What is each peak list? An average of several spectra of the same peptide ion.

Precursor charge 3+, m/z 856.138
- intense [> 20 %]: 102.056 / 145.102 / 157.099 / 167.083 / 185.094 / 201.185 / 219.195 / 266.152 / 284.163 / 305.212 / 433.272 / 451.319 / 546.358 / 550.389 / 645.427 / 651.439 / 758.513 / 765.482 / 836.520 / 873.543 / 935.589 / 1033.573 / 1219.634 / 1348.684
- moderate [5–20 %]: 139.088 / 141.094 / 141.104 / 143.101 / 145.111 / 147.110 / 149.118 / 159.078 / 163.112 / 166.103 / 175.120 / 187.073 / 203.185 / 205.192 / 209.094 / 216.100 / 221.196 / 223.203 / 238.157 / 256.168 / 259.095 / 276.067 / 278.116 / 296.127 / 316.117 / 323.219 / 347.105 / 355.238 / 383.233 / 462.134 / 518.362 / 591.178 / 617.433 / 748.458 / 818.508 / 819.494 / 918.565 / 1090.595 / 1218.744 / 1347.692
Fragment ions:
102.056	E immonium
157.099	PS-CO internal
159.078	GE-CO internal
167.083	PS-H2O internal
185.094	PS internal
187.073	GE internal
216.100	NT internal
259.095	EE internal
266.152	PSV-H2O internal
276.067	N[+0.9840]C[+57.0215] internal
284.163	PSV internal
305.212	cleaved tag
316.117	GEE internal
347.105	C[+57.0215]GE internal
383.233	PSVV internal
433.272	b1
451.319	y1
462.134	N[+0.9840]C[+57.0215]GE internal
518.362	a2
546.358	b2
550.389	y2
617.433	a3
645.427	b3
651.439	y3
748.458	y4-NH3
758.513	b4
765.482	y4
818.508	y5-H2O
819.494	y5-NH3
836.520	y5
873.543	b5
918.565	y6-NH3
935.589	y6
1033.573	b6
1090.595	b7
1218.744	y9
1219.634	b8
1348.684	b9
Candidate sequences:
* [+304.2054]-QIVLN[+0.9840]C[+57.0215]GEEPSVVANTVK[+304.2054] | 0.99
PTMs: an iTRAQ 8-plex tag on the N-terminus, deamidation on N5, carbamidomethylation on C6 and an iTRAQ 8-plex tag on K18
Molecular formula: C97[13C]14H188N28[15N]2O36S
Protein: Chaperonin GroEL (groEL, P0A6F5)
Residues: 453-470
Protein's organism: Escherichia coli

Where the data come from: This one is from Escherichia coli. MS/MS fragmentation: HCD.